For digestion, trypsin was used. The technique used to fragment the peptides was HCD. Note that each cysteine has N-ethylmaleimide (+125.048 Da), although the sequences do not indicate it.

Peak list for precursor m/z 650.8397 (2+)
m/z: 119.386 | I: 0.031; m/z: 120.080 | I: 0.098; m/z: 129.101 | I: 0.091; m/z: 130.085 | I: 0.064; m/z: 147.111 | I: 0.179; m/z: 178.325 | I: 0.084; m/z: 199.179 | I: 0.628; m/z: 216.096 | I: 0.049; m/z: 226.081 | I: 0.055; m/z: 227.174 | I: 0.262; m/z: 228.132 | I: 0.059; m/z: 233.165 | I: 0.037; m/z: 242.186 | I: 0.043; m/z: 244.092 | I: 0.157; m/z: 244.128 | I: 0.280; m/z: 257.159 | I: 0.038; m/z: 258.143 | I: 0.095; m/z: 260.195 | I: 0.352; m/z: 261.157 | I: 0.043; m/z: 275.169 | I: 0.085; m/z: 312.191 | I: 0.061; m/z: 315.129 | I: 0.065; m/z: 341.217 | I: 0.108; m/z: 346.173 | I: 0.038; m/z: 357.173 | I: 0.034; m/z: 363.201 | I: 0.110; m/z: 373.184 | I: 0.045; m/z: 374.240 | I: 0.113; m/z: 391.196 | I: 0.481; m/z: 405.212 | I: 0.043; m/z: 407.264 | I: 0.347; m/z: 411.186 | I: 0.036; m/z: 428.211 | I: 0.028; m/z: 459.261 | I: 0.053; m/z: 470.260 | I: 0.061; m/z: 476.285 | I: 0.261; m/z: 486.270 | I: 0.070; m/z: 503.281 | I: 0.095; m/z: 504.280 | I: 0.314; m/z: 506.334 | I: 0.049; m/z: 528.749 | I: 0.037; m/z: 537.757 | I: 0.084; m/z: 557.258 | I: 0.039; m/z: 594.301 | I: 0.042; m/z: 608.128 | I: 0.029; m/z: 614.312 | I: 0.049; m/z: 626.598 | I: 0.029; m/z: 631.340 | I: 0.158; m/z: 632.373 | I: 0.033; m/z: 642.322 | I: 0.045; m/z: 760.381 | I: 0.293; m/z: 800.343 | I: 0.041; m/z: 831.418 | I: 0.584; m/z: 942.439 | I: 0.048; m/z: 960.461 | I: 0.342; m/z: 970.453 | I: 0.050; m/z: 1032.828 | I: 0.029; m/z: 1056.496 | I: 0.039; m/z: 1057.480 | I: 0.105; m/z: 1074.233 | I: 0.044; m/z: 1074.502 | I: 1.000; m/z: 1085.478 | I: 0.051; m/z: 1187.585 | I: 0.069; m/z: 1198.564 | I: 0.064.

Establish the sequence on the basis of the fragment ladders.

The neutral mass calculated from the precursor m/z 650.8397 and charge 2+ is 1299.665 Da.

y series, read from the C-terminus, starting from water plus a proton (19.018):
y1 147.111: +128.093 = K
y2 275.169: +128.058 = Q
y3 374.240: +99.071 = V
y4 503.281: +129.041 = E
y5 631.340: +128.059 = Q
y6 760.381: +129.041 = E
y7 831.418: +71.037 = A
y8 960.461: +129.043 = E
y9 1074.502: +114.041 = N
y10 1187.585: +113.083 = L/I
The last y ion falls 113.09 short of MH+, which corresponds to L/I

The b series goes from the N-terminus, and its starting value is a proton (1.007):
b2 227.174: +226.167 = perhaps L/I + L/I
b3 341.217: +114.043 = N
b4 470.260: +129.043 = E

With a calculated mass of 1299.667 Da, LLNEAEQEVQK is the matched peptide. These steps cannot tell L from I.

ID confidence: very strong, 99%
Labelled peaks: 129.101: y1-18; 130.085: y1-17; 147.111: y1; 199.179: a2; 216.096: NE-28 internal; 226.081: NE-18 internal; 227.174: b2; 228.132: LN internal; 244.092: NE internal; 257.159: y2-18; 258.143: y2-17; 275.169: y2; 315.129: NEA internal; 341.217: b3; 357.173: LNE internal; 374.240: y3; 428.211: LNEA internal; 470.260: b4; 503.281: y4; 528.749: y9-18^2; 537.757: y9^2; 594.301: y10^2; 614.312: y5-17; 631.340: y5; 642.322: precursor-17^2; 760.381: y6; 831.418: y7; 942.439: y8-18; 960.461: y8; 1056.496: y9-18; 1057.480: y9-17; 1074.502: y9; 1187.585: y10